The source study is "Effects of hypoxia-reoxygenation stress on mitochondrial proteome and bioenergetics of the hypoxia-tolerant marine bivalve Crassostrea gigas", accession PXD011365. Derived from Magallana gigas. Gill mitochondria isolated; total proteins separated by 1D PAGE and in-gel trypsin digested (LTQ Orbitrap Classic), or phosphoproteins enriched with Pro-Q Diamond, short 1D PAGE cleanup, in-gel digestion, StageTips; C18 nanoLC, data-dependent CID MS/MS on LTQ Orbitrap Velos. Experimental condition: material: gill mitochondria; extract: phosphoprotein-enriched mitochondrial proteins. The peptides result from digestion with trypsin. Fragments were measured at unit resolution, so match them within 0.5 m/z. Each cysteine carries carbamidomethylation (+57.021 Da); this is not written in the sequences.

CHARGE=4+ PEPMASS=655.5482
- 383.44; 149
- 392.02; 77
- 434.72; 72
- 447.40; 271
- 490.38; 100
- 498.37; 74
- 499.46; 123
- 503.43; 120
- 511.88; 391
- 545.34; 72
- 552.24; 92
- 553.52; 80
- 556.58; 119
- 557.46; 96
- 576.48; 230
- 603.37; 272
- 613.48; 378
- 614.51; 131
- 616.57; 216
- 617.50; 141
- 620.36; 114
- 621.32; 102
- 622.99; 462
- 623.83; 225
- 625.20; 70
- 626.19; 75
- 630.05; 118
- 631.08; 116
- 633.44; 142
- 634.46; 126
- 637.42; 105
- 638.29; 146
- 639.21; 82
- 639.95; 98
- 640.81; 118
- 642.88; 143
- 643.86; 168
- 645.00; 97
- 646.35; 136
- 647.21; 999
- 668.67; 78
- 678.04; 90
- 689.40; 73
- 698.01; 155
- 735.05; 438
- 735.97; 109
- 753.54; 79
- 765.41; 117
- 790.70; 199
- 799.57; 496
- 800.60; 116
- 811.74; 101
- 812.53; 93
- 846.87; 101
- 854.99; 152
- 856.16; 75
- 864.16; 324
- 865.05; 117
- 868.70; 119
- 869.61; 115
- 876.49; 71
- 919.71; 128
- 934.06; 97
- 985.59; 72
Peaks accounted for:
545.34 y4
753.54 y6
434.72 y7(2+)
613.48 y10(2+)
678.04 y11(2+)
735.05 y12(2+)
799.57 y13(2+)
864.16 y14(2+)
552.24 b4
765.41 b6
383.44 b6(2+)
447.40 b7(2+)
511.88 b8(2+)
698.01 b11(2+)
934.06 b15(2+)
622.99 b15(3+)
576.48 b9(2+) or y14(3+)
633.44 b10(2+) or b5-H2O
Sequence: HREEVNQEENEIDEDHAEQLR
How sure: 0.99
Modifications: none; Monoisotopic mass: 2618.1593 Da; Error: +1.7 ppm; Neutral mass: 2618.164 Da; Stretches of unproven order: H1-E4, V5-N6, I12-E14, H16-A17, E18-R21